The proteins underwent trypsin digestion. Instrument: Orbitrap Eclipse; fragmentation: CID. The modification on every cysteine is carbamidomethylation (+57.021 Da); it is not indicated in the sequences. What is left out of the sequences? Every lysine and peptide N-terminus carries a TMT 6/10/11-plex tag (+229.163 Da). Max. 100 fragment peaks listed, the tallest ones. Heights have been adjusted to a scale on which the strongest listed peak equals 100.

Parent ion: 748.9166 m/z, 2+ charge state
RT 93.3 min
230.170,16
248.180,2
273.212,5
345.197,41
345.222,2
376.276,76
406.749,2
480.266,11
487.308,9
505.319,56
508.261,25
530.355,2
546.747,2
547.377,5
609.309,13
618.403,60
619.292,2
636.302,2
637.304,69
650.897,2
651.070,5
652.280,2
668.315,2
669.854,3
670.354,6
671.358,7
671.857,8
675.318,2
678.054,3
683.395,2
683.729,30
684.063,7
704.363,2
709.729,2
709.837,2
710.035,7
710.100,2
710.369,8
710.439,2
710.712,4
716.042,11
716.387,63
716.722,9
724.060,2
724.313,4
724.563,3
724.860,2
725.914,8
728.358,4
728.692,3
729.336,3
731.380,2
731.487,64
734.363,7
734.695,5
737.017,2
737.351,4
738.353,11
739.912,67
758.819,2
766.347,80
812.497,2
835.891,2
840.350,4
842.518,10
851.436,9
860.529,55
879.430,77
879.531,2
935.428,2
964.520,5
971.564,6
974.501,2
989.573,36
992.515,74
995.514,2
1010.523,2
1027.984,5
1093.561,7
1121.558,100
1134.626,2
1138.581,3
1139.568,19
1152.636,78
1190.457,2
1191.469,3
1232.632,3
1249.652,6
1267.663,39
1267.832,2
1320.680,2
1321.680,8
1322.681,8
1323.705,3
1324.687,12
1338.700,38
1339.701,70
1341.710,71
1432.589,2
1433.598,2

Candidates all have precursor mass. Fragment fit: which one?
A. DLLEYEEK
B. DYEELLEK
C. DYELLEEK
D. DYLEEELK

It's B: DYEELLEK.

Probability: 99%
Annotation: 230.17 -> tag ion | 345.20 -> b1 | 376.28 -> y1 | 480.27 -> a2 | 487.31 -> y2-H2O | 505.32 -> y2 | 508.26 -> b2 | 609.31 -> a3 | 618.40 -> y3 | 619.29 -> b3-H2O | 637.30 -> b3 | 731.49 -> y4 | 738.35 -> a4 | 739.91 -> precursor-H2O(2+) | 766.35 -> b4 | 842.52 -> y5-H2O | 851.44 -> a5 | 860.53 -> y5 | 879.43 -> b5 | 964.52 -> a6 | 971.56 -> y6-H2O | 974.50 -> b6-H2O | 989.57 -> y6 | 992.52 -> b6 | 1093.56 -> a7 | 1121.56 -> b7 | 1134.63 -> y7-H2O | 1152.64 -> y7